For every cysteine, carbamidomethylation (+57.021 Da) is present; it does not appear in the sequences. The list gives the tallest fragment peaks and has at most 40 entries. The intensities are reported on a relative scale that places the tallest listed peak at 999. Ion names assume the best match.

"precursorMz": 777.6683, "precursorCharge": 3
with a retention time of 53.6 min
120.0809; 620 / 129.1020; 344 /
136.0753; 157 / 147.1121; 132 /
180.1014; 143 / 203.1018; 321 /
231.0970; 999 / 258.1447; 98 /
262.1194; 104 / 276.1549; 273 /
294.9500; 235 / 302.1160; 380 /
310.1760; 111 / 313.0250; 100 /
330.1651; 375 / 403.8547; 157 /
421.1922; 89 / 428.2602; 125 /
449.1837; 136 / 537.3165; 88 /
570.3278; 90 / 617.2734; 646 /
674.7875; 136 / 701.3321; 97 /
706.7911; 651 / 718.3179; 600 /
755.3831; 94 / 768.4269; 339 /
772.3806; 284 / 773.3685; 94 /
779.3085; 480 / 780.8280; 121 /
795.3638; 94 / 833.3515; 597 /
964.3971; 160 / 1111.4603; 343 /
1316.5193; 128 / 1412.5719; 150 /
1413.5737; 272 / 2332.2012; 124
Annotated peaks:
120.0809 → Imm-F
129.1020 → y1-H2O
147.1121 → y1
203.1018 → a2
231.0970 → b2
258.1447 → y2-H2O
276.1549 → y2
302.1160 → int(PGM[Oxidation])
330.1651 → b3
449.1837 → int(FPGM[Oxidation])
617.2734 → y5
674.7875 → y12-CH4SO²⁺
701.3321 → b6
706.7911 → y12²⁺
718.3179 → y6
772.3806 → b7
833.3515 → y7
964.3971 → y8
1111.4603 → y9
1412.5719 → y12
Best hit: TEVIEEAFPGM[Oxidation]FMDTPEDEK
Est. probability: 0.99
PTMs: oxidation on M11
Formula: C101H151N21O38S2
Calculated monoisotopic mass: 2329.9970 Da
Precursor error: -6.0 ppm
Intensity explained: 70%
Bonds covered: 12 of 19
From protein: Mediator of RNA polymerase II transcription subunit 23 (MED23, Q9ULK4)
Location: 15-34
Taxon: Homo sapiens
Precursor neutral mass: 2329.983 Da

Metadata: The material is from Homo sapiens. Cleaved with trypsin. Fragmentation used: HCD.